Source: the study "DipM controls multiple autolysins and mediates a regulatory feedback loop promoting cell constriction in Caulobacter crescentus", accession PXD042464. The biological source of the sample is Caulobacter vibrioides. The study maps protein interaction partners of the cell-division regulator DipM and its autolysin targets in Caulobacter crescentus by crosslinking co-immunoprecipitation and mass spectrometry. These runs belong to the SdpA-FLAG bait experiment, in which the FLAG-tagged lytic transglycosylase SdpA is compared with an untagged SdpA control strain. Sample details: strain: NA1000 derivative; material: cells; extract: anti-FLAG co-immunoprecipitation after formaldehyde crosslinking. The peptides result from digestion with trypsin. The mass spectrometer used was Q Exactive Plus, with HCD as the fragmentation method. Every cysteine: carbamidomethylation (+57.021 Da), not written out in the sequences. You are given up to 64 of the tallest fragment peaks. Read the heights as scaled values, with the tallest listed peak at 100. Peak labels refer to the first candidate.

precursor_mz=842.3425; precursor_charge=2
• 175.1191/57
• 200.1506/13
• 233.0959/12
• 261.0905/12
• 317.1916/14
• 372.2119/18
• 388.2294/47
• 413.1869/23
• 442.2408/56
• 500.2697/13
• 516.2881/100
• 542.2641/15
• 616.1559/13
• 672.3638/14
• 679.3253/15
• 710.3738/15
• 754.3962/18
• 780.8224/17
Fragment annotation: none
Candidate: no peptide assigned
Observed mass: 1682.670 Da